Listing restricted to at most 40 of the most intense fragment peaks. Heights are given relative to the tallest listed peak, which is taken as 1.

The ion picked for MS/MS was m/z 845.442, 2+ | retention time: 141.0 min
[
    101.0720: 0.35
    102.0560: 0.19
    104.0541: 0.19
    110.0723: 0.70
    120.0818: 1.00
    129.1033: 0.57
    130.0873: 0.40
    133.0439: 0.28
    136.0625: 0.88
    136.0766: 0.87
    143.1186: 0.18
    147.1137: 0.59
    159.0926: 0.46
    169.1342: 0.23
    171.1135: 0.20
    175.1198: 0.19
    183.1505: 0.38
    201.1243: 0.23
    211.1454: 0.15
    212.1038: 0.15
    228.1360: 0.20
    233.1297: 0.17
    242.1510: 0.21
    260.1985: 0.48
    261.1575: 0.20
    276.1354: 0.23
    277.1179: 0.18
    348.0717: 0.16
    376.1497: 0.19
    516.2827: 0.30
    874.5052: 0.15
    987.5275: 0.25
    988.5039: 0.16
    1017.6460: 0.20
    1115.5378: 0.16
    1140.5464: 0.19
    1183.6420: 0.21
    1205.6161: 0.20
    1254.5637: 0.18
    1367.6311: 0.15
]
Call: WSEYLHWLVTDLK
Est. probability: 90%
Formula: C82H116N18O21 | Protein match: Tfs1p (TFS1, Q5A1M1) | Precursor neutral mass: 1688.869 Da
Labelled peaks:
- imm(Y), 136.08
- imm(H), 110.07
- y1, 147.11
- y1-H2O, 129.10
- y2, 260.20
- imm(W), 159.09
- y1-NH3, 130.09
- imm(E), 102.06
- b8, 1115.54
- y7, 874.51

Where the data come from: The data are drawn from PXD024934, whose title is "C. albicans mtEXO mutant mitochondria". The sample was sourced from Candida albicans. Sample conditions: material: isolated mitochondria; extract: FASP trypsin digest. Peptides were produced with trypsin as the protease. These are HCD spectra acquired on LTQ Orbitrap Elite.